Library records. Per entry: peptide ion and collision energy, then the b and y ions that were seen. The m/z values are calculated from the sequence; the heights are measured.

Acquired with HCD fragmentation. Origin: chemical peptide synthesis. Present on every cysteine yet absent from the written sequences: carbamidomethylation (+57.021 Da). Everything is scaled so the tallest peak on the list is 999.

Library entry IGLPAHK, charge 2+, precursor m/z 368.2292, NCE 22
BEGIN PEAKS
147.113 <40> y1+
171.113 <200> b2+
226.634 <30> y4++
283.176 <130> y5++
284.172 <50> y2+
284.197 <100> b3+
311.687 <50> y6++
355.209 <30> y3+
452.262 <969> y4+
565.346 <180> y5+
589.346 <30> b6+
622.367 <999> y6+
END PEAKS

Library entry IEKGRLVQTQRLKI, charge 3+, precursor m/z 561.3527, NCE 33
BEGIN PEAKS
132.102 <30> y1+
243.134 <130> b2+
260.197 <10> y2+
398.756 <10> b7++
462.785 <20> b8++
656.415 <300> y11++
657.441 <40> y5+
720.462 <999> y12++
758.488 <70> y6+
775.978 <150> b13++
784.983 <859> y13++
796.504 <20> b7+
886.547 <40> y7+
END PEAKS

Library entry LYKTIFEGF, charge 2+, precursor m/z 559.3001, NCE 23
BEGIN PEAKS
166.086 <500> y1+
223.108 <726> y2+
277.155 <272> b2+
352.150 <136> y3+
405.250 <91> b3+
448.250 <45> b7++
499.219 <318> y4+
506.297 <91> b4+
619.381 <272> b5+
713.350 <136> y6+
766.450 <227> b6+
841.445 <999> y7+
895.492 <590> b7+
952.514 <363> b8+
1004.509 <363> y8+
END PEAKS

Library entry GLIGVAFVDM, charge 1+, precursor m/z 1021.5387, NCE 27
BEGIN PEAKS
150.058 <10> y1+
171.113 <40> b2+
265.085 <140> y2+
284.197 <120> b3+
341.218 <490> b4+
364.154 <150> y3+
440.287 <490> b5+
511.222 <140> y4+
511.324 <719> b6+
582.259 <160> y5+
658.392 <999> b7+
681.328 <40> y6+
738.349 <90> y7+
757.461 <470> b8+
851.433 <110> y8+
872.488 <120> b9+
END PEAKS